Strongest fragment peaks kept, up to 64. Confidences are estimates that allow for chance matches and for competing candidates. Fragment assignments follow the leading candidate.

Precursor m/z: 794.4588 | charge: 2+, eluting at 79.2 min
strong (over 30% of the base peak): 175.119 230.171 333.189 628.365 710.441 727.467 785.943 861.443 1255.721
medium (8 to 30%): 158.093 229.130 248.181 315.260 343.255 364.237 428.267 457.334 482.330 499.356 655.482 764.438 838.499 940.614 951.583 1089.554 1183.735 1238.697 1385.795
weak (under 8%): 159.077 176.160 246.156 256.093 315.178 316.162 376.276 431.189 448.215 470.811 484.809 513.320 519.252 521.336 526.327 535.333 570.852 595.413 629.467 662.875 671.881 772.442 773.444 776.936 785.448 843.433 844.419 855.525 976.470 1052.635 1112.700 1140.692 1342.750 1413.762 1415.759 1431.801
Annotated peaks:
333.189 y3
175.119 y1
785.943 precursor-NH3++
727.467 b4
230.171 whole tag
1255.721 b9
628.365 b9++
861.443 y8
710.441 b4-NH3
158.093 y1-NH3
838.499 b5-NH3
343.255 b1
499.356 b2
482.330 b2-NH3
1238.697 b9-NH3
315.260 a1
1089.554 y10
951.583 b6-NH3
229.130 y2-NH3
844.419 y8-NH3
316.162 y3-NH3
785.448 precursor-H2O++
431.189 y4-NH3
246.156 y2
976.470 y9
535.333 b7++
159.077 int SA
570.852 b8++
448.215 y4
595.413 b3-NH3
671.881 b10++
855.525 b5
843.433 y8-H2O
1342.750 b10
662.875 b10-H2O++
315.178 y3-H2O
484.809 b6++
1112.700 a8
519.252 y5
526.327 b7-H2O++
1140.692 b8
1052.635 b7-NH3
Candidate: (tmt)-LRLDQLTAN(deam)SAR (99%)
Elemental formula: C64[13C]4H119N20[15N]O22
Monoisotopic mass: 1586.8943 Da
Error: +5.5 ppm
Explained intensity: 81%
Bonds covered: 11 of 11
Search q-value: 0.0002
Protein match: Glial fibrillary acidic protein (Gfap, P03995)
Precursor neutral mass: 1586.903 Da
Residues whose order the peaks leave open: none

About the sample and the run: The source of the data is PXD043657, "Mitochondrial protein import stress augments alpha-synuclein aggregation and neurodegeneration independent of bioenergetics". The sample under study is from Mus musculus. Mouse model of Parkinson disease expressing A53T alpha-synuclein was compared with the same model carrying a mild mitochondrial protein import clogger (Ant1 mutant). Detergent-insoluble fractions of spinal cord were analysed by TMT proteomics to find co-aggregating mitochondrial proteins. Conditions of this sample: material: spinal cord, Triton X-100 insoluble fraction; extract: 0.5% Triton X-100 insoluble fraction. Protein cleavage by trypsin. What were the spectra measured on? Orbitrap Fusion Lumos.